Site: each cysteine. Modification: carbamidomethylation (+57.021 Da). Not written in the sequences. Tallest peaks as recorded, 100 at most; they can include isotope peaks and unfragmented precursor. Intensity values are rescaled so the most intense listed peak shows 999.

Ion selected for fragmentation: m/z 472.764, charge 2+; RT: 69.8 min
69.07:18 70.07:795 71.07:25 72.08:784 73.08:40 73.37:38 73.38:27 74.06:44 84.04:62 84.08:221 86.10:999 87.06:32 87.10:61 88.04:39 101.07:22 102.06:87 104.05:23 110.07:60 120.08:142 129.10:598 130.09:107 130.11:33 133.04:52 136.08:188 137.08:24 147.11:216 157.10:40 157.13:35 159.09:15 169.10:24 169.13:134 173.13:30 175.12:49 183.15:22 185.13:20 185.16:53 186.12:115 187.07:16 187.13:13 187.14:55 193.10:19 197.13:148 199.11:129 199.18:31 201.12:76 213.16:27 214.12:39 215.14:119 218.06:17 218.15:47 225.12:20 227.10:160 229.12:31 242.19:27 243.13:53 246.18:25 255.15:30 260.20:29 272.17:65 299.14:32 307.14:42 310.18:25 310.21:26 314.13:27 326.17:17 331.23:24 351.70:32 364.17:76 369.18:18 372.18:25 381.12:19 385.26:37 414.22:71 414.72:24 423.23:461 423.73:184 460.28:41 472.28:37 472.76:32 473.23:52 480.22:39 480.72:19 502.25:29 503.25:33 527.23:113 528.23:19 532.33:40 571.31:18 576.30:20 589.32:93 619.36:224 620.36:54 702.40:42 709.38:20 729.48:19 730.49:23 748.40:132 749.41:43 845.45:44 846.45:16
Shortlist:
* VPESFLPR (99%)
Modified residues: none | Theoretical neutral mass: 943.5127 Da | Explained intensity: 58% | From protein: Vitellogenin (NEMVEDRAFT_v1g205229, A7S177) | Position in protein: 737-744 | Species: Nematostella vectensis | Neutral mass: 943.513 Da
Fragment annotation:
Imm-L/I	86.10
Imm-P	70.07
Imm-V	72.08
y7++	423.23
y5	619.36
y7++ isotope	423.73
internal-PE	227.10
b2	197.13
Imm-F	120.08
a2	169.13
y6	748.40
internal-PE-CO	199.11
Imm-E	102.06
y7-H2O++	414.22
y2	272.17
Imm-E-H2O	84.04
Imm-L/I isotope	87.10
y5 isotope	620.36
y1	175.12
y7	845.45
y6 isotope	749.41
y4	532.33
Imm-V isotope	73.08
y3	385.26
precursor++	472.76
y2-NH3	255.15
internal-PES	314.13
Imm-P isotope	71.07
y7-H2O++ isotope	414.72
b3	326.17
y7 isotope	846.45

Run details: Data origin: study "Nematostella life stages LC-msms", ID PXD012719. Taxon: Nematostella vectensis. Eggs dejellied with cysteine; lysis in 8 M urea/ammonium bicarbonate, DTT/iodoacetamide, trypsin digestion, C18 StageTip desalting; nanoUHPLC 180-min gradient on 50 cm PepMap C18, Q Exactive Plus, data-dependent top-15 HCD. The peptides come from proteins digested with trypsin. Note that fragmentation was by HCD.